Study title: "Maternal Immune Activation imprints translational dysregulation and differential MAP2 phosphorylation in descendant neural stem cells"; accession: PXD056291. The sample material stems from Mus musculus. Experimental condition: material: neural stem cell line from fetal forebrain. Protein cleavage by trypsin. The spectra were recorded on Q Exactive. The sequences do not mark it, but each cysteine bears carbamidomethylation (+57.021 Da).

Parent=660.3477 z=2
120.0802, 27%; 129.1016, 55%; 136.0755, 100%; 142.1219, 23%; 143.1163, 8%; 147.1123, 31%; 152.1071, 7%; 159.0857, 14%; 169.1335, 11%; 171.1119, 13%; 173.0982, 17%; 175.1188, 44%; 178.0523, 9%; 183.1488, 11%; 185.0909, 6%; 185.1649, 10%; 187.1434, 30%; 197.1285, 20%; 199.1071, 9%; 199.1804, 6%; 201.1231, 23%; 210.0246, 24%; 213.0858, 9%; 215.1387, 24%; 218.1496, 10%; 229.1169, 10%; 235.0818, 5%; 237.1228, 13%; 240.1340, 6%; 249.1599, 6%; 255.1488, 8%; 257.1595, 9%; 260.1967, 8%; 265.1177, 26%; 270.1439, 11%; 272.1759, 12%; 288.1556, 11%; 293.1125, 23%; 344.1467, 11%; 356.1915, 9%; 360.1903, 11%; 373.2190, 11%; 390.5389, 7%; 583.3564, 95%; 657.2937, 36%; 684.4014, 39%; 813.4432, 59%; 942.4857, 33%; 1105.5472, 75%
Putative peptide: ITYEETPLPTR (99%)
Elemental formula: C59H94N14O20 | Theoretical neutral mass: 1318.6769 Da | Precursor mass error: +3.0 ppm | Share of listed intensity explained: 59% | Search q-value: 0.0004 | Organism: Mus musculus | Observed mass: 1318.681 Da
Fragment matches: 136.0755 immonium Y, 583.3564 y(5)+, 1105.5472 y(9)+, 813.4432 y(7)+, 175.1188 y(1)+, 684.4014 y(6)+, 942.4857 y(8)+, 187.1434 a(2)+, 265.1177 TY internal, 215.1387 b(2)+, 293.1125 YE internal, 197.1285 b(2)-H2O+, 237.1228 TY-CO internal, 171.1119 TP-CO internal, 360.1903 b(3)-H2O+, 373.2190 y(3)+, 199.1071 TP internal, 356.1915 y(3)-NH3+